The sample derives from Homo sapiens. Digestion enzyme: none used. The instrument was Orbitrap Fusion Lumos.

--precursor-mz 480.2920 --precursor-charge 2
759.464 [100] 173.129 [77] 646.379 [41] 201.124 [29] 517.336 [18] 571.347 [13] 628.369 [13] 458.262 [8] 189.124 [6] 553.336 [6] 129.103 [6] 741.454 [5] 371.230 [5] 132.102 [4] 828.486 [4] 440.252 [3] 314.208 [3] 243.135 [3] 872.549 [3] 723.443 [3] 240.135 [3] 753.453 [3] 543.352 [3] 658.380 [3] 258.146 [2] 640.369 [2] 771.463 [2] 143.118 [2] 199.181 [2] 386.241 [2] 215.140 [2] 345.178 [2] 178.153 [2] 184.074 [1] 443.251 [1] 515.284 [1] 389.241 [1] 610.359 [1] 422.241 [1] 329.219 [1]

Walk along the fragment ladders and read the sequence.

Since the precursor at m/z 480.2920 has charge 2+, its neutral mass is 958.569 Da.

y ladder from the C-terminus, baseline water + proton = 19.018:
y1 132.102: +113.084 = L/I
y2 189.124: +57.022 = G
y4 389.241: +200.117 = a gap (could be L/I + S, or T + V, in either order)
y5 517.336: +128.095 = K
y6 646.379: +129.043 = E
y7 759.464: +113.085 = L/I
y8 872.549: +113.085 = L/I
Remaining mass between the last y ion and MH+: 87.03 = S

Reading from the N-terminal end, the b series starts at a proton (1.007):
b2 201.124: +200.117 = a gap (could be L/I + S, or T + V, in either order)
b3 314.208: +113.084 = L/I
b4 443.251: +129.043 = E
b5 571.347: +128.096 = K
b6 658.380: +87.033 = S
b7 771.463: +113.083 = L/I
b8 828.486: +57.023 = G
From the last b ion to the whole peptide (MH+ - H2O): 113.08 = L/I

Answer: the peptide is SLLEKSLGL, with calculated mass 958.570 Da. These steps cannot tell L from I.

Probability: 0.99
Fragment assignments:
132.102,y1
189.124,y2
389.241,y4
517.336,y5
646.379,y6
759.464,y7
872.549,y8
201.124,b2
314.208,b3
443.251,b4
571.347,b5
658.380,b6
771.463,b7
828.486,b8
371.230,y4-H2O
628.369,y6-H2O
741.454,y7-H2O
553.336,b5-H2O
640.369,b6-H2O
753.453,b7-H2O
173.129,a2
543.352,a5
215.140,int(LE-CO)
240.135,int(EK-H2O)
243.135,int(LE)
258.146,int(EK)
329.219,int(KSL)
345.178,int(EKS)
386.241,int(KSLG)
458.262,int(LEKS)